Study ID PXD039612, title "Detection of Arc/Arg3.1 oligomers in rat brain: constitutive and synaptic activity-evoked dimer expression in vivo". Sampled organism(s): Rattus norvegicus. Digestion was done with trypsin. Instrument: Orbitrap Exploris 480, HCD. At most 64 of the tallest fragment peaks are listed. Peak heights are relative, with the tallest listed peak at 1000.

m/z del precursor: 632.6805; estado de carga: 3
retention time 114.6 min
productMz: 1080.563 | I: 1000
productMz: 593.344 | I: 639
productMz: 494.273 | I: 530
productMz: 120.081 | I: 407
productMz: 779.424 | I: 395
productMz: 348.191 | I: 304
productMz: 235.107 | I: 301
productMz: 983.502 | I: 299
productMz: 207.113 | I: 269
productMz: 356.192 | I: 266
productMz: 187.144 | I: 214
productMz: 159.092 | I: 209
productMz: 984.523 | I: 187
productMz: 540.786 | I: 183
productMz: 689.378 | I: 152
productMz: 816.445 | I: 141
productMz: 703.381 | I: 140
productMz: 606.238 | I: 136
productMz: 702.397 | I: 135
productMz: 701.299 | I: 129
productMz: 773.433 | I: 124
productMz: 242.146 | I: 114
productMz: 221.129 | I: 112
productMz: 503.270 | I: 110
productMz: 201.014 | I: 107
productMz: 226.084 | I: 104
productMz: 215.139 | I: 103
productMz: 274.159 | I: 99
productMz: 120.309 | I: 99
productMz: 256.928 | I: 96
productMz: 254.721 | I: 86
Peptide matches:
#1 SFIIQNIPGFWVTAFR (very high, 99%)
Mods: none; Formula: C93H134N22O21; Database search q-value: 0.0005; From protein: RCG19966 (Tspyl4, F7EPM0); Organism: Rattus norvegicus; Neutral mass: 1895.020 Da; Residues whose order the peaks leave open: S1-F2, I4-N6, G9-F10, T13-R16
Ions assigned: 1080.56 is y9; 593.34 is y5; 494.27 is y4; 120.08 is Imm-F; 779.42 is y6; 348.19 is b3; 235.11 is b2; 983.50 is y8; 207.11 is a2; 356.19 is internal IQN; 159.09 is Imm-W; 540.79 is y9²⁺; 703.38 is b6